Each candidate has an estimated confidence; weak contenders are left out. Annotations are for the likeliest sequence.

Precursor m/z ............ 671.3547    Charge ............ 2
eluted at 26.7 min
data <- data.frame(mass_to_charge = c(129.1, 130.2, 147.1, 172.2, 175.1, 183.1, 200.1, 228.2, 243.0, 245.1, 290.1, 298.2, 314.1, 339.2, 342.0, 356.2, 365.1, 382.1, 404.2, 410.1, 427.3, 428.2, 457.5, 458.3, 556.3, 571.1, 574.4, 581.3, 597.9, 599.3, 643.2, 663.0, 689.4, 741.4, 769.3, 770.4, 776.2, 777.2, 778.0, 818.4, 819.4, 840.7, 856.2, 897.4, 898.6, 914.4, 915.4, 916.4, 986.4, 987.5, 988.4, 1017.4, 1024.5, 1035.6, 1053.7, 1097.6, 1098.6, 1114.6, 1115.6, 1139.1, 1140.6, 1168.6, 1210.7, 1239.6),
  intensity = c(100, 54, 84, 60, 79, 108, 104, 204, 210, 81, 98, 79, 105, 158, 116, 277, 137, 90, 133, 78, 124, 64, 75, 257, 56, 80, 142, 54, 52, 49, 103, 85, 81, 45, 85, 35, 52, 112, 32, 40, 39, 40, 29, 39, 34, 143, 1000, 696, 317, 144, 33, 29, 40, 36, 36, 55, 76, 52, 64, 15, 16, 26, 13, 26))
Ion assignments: 147.1 (y1 +K); 404.2 (y4 +SAV); 574.4 (y6 +GI); 689.4 (y7 +D); 818.4 (y8 +E); 915.4 (y9 +P); 458.3 (y9++); 986.4 (y10 +A); 1114.6 (y11 +Q); 228.2 (b2 +LN); 356.2 (b3 +Q); 427.3 (b4 +A); 129.1 (y1-H2O); 556.3 (y6-H2O); 897.4 (y9-H2O); 1097.6 (y11-NH3); 1210.7 (y12-H2O); 339.2 (b3-NH3); 410.1 (b4-NH3); 200.1 (a2); 916.4 (y9 isotope); 987.5 (y10 isotope)
Best hit: LNQAPEDGISAVK 0.99
Mods: none; Elemental formula: C57H96N16O21; Error: +0.9 ppm; Intensity explained: 60%; Bonds covered: 8 of 12; Observed mass: 1340.695 Da; Residues the ladder does not order: L1-N2, G8-I9, S10-V12

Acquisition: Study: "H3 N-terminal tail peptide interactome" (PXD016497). In terms of species, the sample is from Xenopus laevis. The sample: material: egg extract; extract: biotinylated H3.3 N-terminal tail peptide pull-down, streptavidin beads. The protein sample was treated with trypsin for digestion. For these measurements the instrument was Orbitrap Fusion and fragmentation was done by HCD. Fragments were measured at unit resolution, so match them within 0.5 m/z.